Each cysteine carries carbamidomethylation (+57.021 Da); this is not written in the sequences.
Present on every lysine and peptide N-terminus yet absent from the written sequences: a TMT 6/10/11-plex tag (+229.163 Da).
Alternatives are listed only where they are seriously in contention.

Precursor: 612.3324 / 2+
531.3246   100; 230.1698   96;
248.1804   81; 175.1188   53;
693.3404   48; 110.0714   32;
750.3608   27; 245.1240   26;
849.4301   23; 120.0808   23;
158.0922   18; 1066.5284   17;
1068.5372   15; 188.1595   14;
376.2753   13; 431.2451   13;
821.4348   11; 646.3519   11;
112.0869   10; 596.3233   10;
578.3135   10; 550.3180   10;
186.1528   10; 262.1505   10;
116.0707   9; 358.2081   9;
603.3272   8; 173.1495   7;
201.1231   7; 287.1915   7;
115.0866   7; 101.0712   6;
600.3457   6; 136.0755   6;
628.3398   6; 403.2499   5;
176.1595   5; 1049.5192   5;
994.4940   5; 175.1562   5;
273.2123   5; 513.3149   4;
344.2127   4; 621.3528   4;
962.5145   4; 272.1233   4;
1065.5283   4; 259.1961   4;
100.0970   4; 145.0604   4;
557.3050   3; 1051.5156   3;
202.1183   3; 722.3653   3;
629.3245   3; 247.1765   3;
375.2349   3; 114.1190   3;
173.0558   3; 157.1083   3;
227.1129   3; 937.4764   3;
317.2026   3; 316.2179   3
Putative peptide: GGSFN(+0.98)GVISR (confidence 99%)
Theoretical neutral mass: 1222.6509 Da
Mass error: -0.5 ppm
Share of listed intensity explained: 66%
Backbone bonds with an ion: 9 of 9
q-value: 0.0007
From protein: Dynamin N-terminal domain-containing protein (LOC102082057, I3KDY7)
Precursor neutral mass: 1222.650 Da
Ion assignments: y(5) = 531.3246; whole tag = 230.1698; y(1) = 175.1188; b(5) = 693.3404; b(6) = 750.3608; y(2)-NH3 = 245.1240; b(7) = 849.4301; immonium F = 120.0808; y(1)-NH3 = 158.0922; b(3) = 431.2451; a(7) = 821.4348; y(6) = 646.3519; immonium R-NH3 = 112.0869; b(4) = 578.3135; a(4) = 550.3180; y(2) = 262.1505; y(3)-NH3 = 358.2081; parent-H2O(2+) = 603.3272; int. IS = 201.1231; b(1) = 287.1915; y(6)-H2O = 628.3398; a(3) = 403.2499; y(5)-H2O = 513.3149; b(2) = 344.2127; b(8) = 962.5145; int. N(+0.98)GV = 272.1233; a(1) = 259.1961; int. GS = 145.0604; a(6) = 722.3653; y(6)-NH3 = 629.3245; y(3) = 375.2349; int. N(+0.98)G = 173.0558; y(1)-H2O = 157.1083; y(9) = 937.4764; a(2) = 316.2179

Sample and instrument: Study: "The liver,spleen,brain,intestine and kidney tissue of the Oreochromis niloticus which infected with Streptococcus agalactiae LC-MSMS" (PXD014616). Sample source (organism): Oreochromis niloticus niloticus. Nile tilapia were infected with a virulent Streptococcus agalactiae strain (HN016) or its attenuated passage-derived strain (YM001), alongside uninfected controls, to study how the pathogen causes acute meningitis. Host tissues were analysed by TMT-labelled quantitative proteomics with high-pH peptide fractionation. Sample details: fraction: 10. Protein cleavage by trypsin. Instrument: Q Exactive (fragmentation by HCD).